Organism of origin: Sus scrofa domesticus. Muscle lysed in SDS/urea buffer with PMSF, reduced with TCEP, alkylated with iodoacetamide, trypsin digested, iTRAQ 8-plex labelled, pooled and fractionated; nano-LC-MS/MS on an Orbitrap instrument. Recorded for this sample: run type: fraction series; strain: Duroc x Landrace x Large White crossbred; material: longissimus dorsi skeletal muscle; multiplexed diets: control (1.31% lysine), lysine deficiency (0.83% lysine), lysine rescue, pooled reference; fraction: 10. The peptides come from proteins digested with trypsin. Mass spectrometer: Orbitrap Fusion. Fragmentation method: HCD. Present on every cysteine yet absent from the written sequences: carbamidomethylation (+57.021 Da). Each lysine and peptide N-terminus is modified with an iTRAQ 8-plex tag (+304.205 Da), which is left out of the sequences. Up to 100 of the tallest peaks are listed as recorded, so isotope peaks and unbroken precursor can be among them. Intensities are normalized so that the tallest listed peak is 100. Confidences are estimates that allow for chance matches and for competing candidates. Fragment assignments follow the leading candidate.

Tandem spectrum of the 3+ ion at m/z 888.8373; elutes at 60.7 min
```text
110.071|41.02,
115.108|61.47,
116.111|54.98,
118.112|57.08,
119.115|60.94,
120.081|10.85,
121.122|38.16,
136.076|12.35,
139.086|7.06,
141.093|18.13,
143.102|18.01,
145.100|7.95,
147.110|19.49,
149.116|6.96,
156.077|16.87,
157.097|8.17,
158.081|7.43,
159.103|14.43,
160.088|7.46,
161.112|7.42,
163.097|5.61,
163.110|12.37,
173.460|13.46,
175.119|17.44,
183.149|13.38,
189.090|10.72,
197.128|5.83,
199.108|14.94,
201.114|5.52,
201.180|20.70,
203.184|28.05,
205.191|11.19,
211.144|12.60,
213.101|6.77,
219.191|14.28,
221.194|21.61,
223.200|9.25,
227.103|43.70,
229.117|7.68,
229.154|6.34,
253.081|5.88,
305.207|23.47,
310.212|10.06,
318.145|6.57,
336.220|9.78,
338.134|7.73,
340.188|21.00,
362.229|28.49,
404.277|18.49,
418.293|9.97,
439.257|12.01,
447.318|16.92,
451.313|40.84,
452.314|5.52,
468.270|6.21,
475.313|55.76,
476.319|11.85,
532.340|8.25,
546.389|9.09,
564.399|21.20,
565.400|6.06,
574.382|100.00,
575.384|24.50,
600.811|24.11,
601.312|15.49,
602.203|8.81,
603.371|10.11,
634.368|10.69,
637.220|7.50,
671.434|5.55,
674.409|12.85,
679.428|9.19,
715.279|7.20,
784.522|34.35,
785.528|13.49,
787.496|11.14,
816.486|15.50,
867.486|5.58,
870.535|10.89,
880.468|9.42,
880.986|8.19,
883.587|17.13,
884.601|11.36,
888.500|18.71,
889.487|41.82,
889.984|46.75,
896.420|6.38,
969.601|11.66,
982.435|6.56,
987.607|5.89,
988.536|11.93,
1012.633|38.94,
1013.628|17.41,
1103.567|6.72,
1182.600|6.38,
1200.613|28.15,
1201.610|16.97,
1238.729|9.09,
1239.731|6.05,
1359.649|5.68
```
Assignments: 451.313 (y_1 +K), 564.399 (y_2 +L), 679.428 (y_3 +D), 816.486 (y_4 +H), 988.536 (y_6 +GD), 1103.567 (y_7 +D), 1200.613 (y_8 +P), 600.811 (y_8++), 362.229 (b_1 +G), 475.313 (b_2 +I), 574.382 (b_3 +V), 671.434 (b_4 +P), 784.522 (b_5 +I), 883.587 (b_6 +V), 1012.633 (b_7 +E), 1238.729 (b_9 +PE), 1182.600 (y_8-H2O), 447.318 (a_2), 546.389 (a_3), 183.149 (internal PI-CO), 197.128 (internal VP), 199.108 (internal EP-CO), 211.144 (internal PI), 227.103 (internal EP), 229.117 (internal VE), 310.212 (internal IVP), 340.188 (internal PEI), 439.257 (internal PIVE), 637.220 (internal PDGDHD), 110.071 (immonium H), 115.108 (reporter), 116.111 (reporter), 118.112 (reporter), 119.115 (reporter), 121.122 (reporter), 452.314 (y_1 iso1), 476.319 (b_2 iso1), 565.400 (y_2 iso1), 575.384 (b_3 iso1), 601.312 (y_8++ iso1), 785.528 (b_5 iso1), 1013.628 (b_7 iso1), 1201.610 (y_8 iso1), 1239.731 (b_9 iso1)
Candidates, best first:
1. GIVPIVEPEILPDGDHDLK (secure)
Elemental formula: C107[13C]14H198N28[15N]2O36; Mass error: -3.6 ppm; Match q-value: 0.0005; Measured neutral mass: 2663.490 Da; Order taken from the database: P8-E9, G14-D15